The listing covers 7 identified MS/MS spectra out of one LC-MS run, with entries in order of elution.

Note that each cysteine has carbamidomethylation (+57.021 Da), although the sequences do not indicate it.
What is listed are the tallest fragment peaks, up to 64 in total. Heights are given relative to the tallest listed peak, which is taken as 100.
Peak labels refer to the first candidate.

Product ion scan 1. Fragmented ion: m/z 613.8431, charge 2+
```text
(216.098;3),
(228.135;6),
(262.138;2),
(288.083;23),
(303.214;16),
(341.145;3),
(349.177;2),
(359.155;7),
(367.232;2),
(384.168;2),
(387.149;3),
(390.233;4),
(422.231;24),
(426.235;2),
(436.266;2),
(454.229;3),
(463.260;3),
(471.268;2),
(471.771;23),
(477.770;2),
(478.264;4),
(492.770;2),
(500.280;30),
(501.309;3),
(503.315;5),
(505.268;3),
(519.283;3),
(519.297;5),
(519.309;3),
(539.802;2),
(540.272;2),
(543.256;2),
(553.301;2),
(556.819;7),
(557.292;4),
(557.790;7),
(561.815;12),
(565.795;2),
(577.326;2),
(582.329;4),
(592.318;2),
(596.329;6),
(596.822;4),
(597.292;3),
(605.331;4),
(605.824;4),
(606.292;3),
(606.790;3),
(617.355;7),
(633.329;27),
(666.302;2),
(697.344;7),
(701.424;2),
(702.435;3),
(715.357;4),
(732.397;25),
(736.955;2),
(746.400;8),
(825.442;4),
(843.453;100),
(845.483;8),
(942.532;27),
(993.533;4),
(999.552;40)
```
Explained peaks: internal NT at 216.098, b2 at 228.135, y2 at 303.214, internal GPLV at 367.232, y8-NH3^2 at 463.260, y8^2 at 471.771, b5-NH3 at 478.264, y9^2 at 500.280, y4 at 519.283, y10^2 at 556.819, b6-NH3 at 577.326, precursor-NH3^2 at 605.331, y5 at 633.329, y6 at 732.397, y7 at 845.483, y8 at 942.532, y9 at 999.552
Proposed peptide: NLGPLVNTDKR, 99%
Calculated mass: 1225.6779 Da

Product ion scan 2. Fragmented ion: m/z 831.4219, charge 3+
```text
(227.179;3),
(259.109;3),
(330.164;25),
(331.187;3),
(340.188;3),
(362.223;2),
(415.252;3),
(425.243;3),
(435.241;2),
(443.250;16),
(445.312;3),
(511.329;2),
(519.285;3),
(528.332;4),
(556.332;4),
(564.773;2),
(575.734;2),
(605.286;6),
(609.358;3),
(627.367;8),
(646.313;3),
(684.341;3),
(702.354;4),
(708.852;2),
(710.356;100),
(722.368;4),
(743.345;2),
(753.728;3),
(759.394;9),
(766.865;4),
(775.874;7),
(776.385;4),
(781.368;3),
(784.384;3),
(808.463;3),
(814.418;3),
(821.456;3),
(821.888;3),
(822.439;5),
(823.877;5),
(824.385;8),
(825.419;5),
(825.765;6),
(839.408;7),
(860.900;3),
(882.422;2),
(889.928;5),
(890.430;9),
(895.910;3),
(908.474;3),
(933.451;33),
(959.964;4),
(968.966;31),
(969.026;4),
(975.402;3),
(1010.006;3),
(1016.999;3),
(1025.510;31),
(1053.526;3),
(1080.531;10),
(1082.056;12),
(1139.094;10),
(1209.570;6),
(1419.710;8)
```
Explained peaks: b3 at 330.164, a4 at 415.252, b4-H2O at 425.243, b4 at 443.250, a5 at 528.332, b5 at 556.332, b6-H2O at 609.358, b6 at 627.367, y21^3 at 759.394, precursor-H2O^3 at 825.419, y15^2 at 839.408, y16^2 at 889.928, y7 at 890.430, y17^2 at 933.451, y18-H2O^2 at 959.964, y18^2 at 968.966, y19-NH3^2 at 1016.999, y19^2 at 1025.510, y20^2 at 1082.056
Proposed peptide: SELLLASTASGSKEDLKEDEEIK, 90%
Calculated mass: 2491.2541 Da

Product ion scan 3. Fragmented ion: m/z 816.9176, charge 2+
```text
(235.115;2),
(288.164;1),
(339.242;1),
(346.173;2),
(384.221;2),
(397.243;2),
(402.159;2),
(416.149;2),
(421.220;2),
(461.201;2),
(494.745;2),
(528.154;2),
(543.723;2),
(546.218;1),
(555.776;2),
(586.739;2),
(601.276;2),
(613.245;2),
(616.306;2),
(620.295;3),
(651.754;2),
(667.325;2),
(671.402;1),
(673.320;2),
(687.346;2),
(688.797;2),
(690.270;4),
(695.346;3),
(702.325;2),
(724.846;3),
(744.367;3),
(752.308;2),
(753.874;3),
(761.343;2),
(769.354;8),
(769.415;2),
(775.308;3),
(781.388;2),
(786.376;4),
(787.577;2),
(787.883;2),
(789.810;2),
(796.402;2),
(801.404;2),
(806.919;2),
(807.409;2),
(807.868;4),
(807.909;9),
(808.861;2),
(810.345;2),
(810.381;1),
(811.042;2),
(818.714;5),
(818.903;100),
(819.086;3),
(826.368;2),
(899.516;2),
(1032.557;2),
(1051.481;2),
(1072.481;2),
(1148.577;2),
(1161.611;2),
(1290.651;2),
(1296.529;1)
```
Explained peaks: b5 at 601.276, y12^2 at 695.346, b6 at 702.325, y13-NH3^2 at 744.367, precursor-H2O^2 at 807.909, y9 at 1032.557, y10 at 1161.611
Proposed peptide: KDDIETDIEELGKK, 90%
Calculated mass: 1631.8254 Da

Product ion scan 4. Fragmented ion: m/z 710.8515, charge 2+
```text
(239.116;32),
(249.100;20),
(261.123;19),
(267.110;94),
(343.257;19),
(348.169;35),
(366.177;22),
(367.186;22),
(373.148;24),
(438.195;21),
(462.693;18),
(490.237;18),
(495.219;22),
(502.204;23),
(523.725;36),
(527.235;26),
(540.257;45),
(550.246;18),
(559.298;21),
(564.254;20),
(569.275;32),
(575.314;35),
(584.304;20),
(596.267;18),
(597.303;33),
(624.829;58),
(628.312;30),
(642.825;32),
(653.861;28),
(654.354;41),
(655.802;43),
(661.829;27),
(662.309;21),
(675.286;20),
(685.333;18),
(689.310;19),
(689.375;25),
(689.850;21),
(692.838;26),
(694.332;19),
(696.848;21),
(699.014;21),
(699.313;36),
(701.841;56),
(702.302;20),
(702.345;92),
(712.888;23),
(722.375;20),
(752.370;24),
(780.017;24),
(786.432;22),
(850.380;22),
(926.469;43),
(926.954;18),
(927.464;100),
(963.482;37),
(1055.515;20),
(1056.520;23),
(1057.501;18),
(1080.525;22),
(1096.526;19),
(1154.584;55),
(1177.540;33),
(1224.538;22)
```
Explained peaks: a2 at 239.116, b2-H2O at 249.100, b2 at 267.110, b3-H2O at 348.169, b3 at 366.177, b4 at 495.219, y5 at 575.314, b6 at 699.313, precursor-H2O^2 at 701.841, precursor-H2O^2 iso1 at 702.345, y6 at 722.375, y8 at 926.469, y9 at 1055.515, y9 iso1 at 1056.520, y10 at 1154.584
Proposed peptide: HEVEGFFGTELR, 90%
Calculated mass: 1419.6783 Da

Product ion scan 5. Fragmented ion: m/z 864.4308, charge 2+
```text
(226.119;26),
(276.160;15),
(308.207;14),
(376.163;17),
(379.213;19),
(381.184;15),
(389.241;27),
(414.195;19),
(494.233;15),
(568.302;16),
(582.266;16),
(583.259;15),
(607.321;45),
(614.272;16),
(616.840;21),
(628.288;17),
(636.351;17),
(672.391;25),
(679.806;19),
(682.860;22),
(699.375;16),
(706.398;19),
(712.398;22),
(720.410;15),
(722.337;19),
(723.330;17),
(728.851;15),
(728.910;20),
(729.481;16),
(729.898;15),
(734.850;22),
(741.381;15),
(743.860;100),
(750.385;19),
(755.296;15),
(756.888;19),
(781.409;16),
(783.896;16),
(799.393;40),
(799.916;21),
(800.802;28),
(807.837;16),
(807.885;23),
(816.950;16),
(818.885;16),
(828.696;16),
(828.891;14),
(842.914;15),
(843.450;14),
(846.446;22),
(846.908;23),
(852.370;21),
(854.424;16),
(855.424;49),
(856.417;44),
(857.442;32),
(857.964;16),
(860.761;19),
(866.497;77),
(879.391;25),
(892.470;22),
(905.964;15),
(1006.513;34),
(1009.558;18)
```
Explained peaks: y2 at 276.160, b3 at 379.213, y3 at 389.241, b4 at 494.233, b5 at 607.321, b6 at 722.337, y12-H2O^2 at 734.850, y12^2 at 743.860, y13-NH3^2 at 799.393, y13^2 at 807.885, precursor-H2O^2 at 855.424, y7 at 892.470, y8 at 1006.513
Proposed peptide: LQHDLDNFENILEK, 99%
Calculated mass: 1726.8526 Da

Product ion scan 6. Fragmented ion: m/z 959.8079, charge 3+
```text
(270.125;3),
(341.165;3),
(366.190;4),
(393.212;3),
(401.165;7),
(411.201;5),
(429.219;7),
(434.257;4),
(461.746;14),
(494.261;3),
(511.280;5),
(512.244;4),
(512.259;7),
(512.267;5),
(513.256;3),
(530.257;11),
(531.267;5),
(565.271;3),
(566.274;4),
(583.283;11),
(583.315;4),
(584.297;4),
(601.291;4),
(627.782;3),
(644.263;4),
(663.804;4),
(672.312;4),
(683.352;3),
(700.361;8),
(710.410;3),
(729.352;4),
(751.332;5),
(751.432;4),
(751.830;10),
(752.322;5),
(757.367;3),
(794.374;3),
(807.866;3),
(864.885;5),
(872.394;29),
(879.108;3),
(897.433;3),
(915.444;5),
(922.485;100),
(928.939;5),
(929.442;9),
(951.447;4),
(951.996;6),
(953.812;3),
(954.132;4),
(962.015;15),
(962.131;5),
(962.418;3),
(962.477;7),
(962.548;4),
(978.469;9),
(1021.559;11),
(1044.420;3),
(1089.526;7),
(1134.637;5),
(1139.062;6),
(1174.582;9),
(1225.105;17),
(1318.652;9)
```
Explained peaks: internal LGDD at 401.165, b3-H2O at 411.201, b3 at 429.219, y4 at 434.257, y8^2 at 461.746, y9^2 at 511.280, b4-H2O at 512.244, b4 at 530.257, b5-H2O at 583.283, b5 at 601.291, b11-NH3^2 at 663.804, b11^2 at 672.312, b6 at 700.361, y6 at 710.410, b13^2 at 757.367, b15^2 at 872.394, y8 at 922.485, b16^2 at 928.939, b16^2 iso1 at 929.442, precursor-H2O^3 at 953.812, precursor-NH3^3 at 954.132, b17^2 at 978.469, y9 at 1021.559, y19^2 at 1089.526, y10 at 1134.637, y20^2 at 1139.062, y21^2 at 1174.582, y22^2 at 1225.105
Proposed peptide: ELWTAVNERDELGDDLVPDYITSVK, 90%
Calculated mass: 2876.4080 Da

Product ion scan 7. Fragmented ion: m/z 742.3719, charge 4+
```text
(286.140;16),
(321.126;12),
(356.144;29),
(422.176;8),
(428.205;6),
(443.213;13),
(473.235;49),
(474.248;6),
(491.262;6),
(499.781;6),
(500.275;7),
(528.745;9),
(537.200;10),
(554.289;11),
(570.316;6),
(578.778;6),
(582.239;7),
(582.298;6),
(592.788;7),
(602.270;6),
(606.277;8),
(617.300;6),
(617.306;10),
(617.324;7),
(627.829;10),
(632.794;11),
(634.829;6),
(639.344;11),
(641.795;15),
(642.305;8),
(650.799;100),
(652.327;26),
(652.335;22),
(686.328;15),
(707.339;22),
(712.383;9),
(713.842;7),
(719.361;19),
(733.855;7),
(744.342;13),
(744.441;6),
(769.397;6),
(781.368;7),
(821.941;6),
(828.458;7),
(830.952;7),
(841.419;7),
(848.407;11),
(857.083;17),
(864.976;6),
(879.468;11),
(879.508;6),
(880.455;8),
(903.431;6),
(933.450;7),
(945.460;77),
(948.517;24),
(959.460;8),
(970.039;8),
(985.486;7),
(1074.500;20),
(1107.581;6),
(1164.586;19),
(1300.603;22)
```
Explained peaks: b3 at 286.140, internal PEE at 356.144, y3 at 443.213, y7^2 at 473.235, y8-H2O^2 at 528.745, internal PEEPE at 582.239, b6-H2O at 582.298, y9^2 at 602.270, y4 at 606.277, b12^2 at 639.344, y10-H2O^2 at 641.795, y10^2 at 650.799, y11^2 at 707.339, y5 at 719.361, y6 at 848.407, y7 at 945.460, y8 at 1074.500, y10 at 1300.603
Proposed peptide: GLDISNITHVINFELPEEPELYMHR, 90%
Calculated mass: 2965.4644 Da

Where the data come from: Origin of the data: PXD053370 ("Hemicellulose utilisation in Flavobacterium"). Sample: Flavobacterium sp. F52. Whole-cell proteomics of Flavobacterium strains grown on xyloglucan versus glucose as sole carbon source to identify the machinery for xyloglucan utilisation. Triplicate cultures were compared by label-free quantification, revealing an induced polysaccharide utilisation locus (XyGUL). The sample: strain: DSM2064 (UW101); material: whole cells; medium: minimal A medium with xyloglucan. enzyme=trypsin. The data come from Orbitrap Fusion.